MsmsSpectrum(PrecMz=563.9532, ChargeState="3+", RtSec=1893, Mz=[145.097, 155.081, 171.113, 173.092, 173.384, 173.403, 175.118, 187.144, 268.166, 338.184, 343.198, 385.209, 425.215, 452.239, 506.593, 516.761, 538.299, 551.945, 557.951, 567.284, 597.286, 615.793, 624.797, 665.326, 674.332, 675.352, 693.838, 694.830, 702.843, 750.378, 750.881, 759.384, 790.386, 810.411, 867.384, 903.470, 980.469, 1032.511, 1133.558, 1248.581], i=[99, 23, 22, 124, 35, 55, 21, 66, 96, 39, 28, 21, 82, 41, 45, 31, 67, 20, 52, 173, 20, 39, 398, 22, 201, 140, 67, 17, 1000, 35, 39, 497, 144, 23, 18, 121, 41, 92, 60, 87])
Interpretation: ATLGVDTELDHLSYR
Estimated confidence: firm, 99%
Runners-up: none found
Theoretical neutral mass: 1688.8370 Da | Precursor mass error: +0.5 ppm | Backbone bonds with an ion: 13 of 14 | From protein: ABC1 atypical kinase-like domain-containing protein (ubiB1, A0A0D8FSK2) | Species: Ferrimicrobium acidiphilum | Residues whose order the peaks leave open: A1-T2
Peak identities: 145.097 = a2+ | 155.081 = b2-H2O+ | 171.113 = internal LG | 173.092 = b2+ | 175.118 = y1+ | 268.166 = b3-H2O+ | 338.184 = y2+ | 343.198 = b4+ | 385.209 = internal LGVD | 425.215 = y3+ | 452.239 = y7++ | 506.593 = y13+++ | 516.761 = y8++ | 538.299 = y4+ | 557.951 = precursor-H2O+++ | 567.284 = y9++ | 615.793 = y10-H2O++ | 624.797 = y10++ | 665.326 = y11-H2O++ | 674.332 = y11++ | 675.352 = y5+ | 693.838 = y12-H2O++ | 702.843 = y12++ | 750.378 = y13-H2O++ | 750.881 = y13-H2O++ isotope | 759.384 = y13++ | 790.386 = y6+ | 903.470 = y7+ | 1032.511 = y8+ | 1133.558 = y9+ | 1248.581 = y10+

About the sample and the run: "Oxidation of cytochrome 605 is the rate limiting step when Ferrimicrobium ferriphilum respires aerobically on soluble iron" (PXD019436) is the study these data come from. Source species: Ferrimicrobium acidiphilum DSM 19497. Sample conditions: run type: fraction series; strain: DSM 19497; material: cells; fraction: basic reverse phase fraction 08. Peptides were produced with trypsin as the protease. Setup: Orbitrap Fusion, HCD.